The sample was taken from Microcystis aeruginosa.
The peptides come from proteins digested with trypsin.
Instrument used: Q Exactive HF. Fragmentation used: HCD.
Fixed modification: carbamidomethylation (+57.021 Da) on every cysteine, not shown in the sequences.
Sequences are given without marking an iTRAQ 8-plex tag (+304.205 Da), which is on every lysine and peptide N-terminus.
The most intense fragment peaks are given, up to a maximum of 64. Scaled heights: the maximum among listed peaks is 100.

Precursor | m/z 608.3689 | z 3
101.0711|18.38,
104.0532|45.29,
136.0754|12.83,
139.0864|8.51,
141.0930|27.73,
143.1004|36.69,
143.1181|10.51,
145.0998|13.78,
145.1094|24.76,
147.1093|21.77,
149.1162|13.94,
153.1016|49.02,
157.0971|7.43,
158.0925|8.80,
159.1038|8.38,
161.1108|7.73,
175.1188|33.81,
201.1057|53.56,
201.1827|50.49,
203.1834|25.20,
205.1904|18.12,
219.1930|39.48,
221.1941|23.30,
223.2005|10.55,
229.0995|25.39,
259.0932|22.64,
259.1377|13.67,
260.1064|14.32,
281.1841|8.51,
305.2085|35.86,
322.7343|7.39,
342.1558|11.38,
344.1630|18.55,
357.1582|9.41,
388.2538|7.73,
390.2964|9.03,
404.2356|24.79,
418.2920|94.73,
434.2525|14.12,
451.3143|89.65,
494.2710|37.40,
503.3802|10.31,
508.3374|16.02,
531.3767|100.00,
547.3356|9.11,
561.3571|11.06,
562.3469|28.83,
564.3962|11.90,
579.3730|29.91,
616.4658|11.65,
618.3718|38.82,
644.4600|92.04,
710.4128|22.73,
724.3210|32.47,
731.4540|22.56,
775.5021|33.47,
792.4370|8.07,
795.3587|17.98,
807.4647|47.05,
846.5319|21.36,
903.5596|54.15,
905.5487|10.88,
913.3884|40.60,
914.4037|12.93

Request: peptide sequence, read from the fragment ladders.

The precursor ion (m/z 608.3689, charge 3+) has a neutral mass of 1822.085 Da.

y ions read from the C-terminal end; the starting point is water plus a proton (19.018):
y1 451.3143: +432.2965 = K(+304.21)
y2 579.3730: +128.0587 = Q
y3 710.4128: +131.0398 = M
y4 807.4647: +97.0519 = P
From the end of the y ladder to the whole peptide (MH+): 1015.63 = residues not identified by this step

b ladder, starting at 1.007 for a proton, read from the N-terminus:
b1 418.2920: +417.2847 = L/I with the terminal +304.21
b2 531.3767: +113.0847 = L/I
b3 644.4600: +113.0833 = L/I
b4 775.5021: +131.0421 = M
b5 846.5319: +71.0298 = A
b6 903.5596: +57.0277 = G

b 903.5596 plus y 807.4647 differs from the neutral mass plus two protons by 113.08 = L/I

The assignment is ILIMAGIPMQK, and calculation gives its mass as 1822.103 Da. These steps cannot tell L from I.

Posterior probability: 90%
Marked peaks: {"451.3143": "y1 +K", "579.3730": "y2 +Q", "710.4128": "y3 +M", "807.4647": "y4 +P", "404.2356": "y4^2", "418.2920": "b1 +I", "531.3767": "b2 +L", "644.4600": "b3 +I", "775.5021": "b4 +M", "846.5319": "b5 +A", "903.5596": "b6 +G", "562.3469": "y2-17", "390.2964": "a1", "503.3802": "a2", "616.4658": "a3", "201.1057": "int. PM-28", "229.0995": "int. PM", "260.1064": "int. MQ", "357.1582": "int. PMQ", "101.0711": "imm(Q)", "104.0532": "imm(M)", "305.2085": "tag ion"}